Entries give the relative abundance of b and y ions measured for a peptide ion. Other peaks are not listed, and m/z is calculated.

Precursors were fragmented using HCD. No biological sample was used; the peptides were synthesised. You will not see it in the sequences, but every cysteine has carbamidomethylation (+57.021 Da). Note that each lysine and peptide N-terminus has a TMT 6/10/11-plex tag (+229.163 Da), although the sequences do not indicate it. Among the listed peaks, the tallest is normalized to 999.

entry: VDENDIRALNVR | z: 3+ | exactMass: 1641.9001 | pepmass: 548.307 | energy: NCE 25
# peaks
175.119(30) = y1
364.730(10) = y6++
421.272(999) = y7++
444.266(40) = b2
535.807(40) = y9++
572.352(20) = y5
573.308(20) = b3
600.328(50) = y10++
685.367(20) = b10++
734.901(30) = b11++
802.378(460) = b5
$$$$

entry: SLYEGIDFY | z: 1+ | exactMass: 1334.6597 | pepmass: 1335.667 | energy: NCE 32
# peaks
317.202(310) = b1
329.150(10) = y2
430.286(509) = b2
593.350(529) = b3
722.392(699) = b4
779.414(789) = b5
892.498(310) = b6
1007.525(999) = b7
1154.593(150) = b8
$$$$

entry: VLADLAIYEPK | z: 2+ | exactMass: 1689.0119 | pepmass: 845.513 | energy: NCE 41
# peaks
329.239(490) = b1
376.276(160) = y1
442.323(280) = b2
473.328(999) = y2
513.360(140) = b3
602.371(80) = y3
628.387(769) = b4
741.471(310) = b5
765.434(100) = y4
812.508(430) = b6
878.518(40) = y5
925.592(130) = b7
949.556(30) = y6
1062.640(20) = y7
1088.655(30) = b8
1217.698(20) = b9
$$$$

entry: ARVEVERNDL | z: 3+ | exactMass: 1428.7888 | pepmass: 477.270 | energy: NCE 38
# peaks
132.102(264) = y1
229.158(676) = b2++
247.129(147) = y2
278.692(29) = b3++
301.207(206) = b1
343.213(999) = b4++
392.748(352) = b5++
457.269(970) = b6++
517.273(352) = y4
535.319(176) = b7++
565.302(59) = y9++
592.341(29) = b8++
646.315(441) = y5
685.419(29) = b4
745.384(500) = y6
874.427(176) = y7
913.530(29) = b6
973.495(118) = y8
$$$$

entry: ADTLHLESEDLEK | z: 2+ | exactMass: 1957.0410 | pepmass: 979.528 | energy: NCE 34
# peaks
301.207(150) = b1
376.276(669) = y1
416.234(999) = b2
505.318(190) = y2
517.282(410) = b3
618.402(649) = y3
630.366(679) = b4
733.429(160) = y4
767.425(549) = b5
862.472(120) = y5
880.509(330) = b6
949.504(410) = y6
1009.552(290) = b7
1078.547(370) = y7
1191.631(310) = y8
1328.690(340) = y9
1340.653(270) = b10
1542.821(190) = y11
$$$$

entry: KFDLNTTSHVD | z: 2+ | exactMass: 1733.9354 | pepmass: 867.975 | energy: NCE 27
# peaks
370.172(180) = y3
457.204(100) = y4
538.829(20) = b5++
558.252(30) = y5
587.428(40) = b1
589.353(50) = b6++
639.877(100) = b7++
659.299(30) = y6
683.393(330) = b8++
751.922(999) = b9++
773.342(20) = y7
801.456(839) = b10++
849.523(230) = b3
886.427(100) = y8
962.608(20) = b4
1076.651(30) = b5
1177.698(20) = b6
1278.746(50) = b7
1365.778(100) = b8
$$$$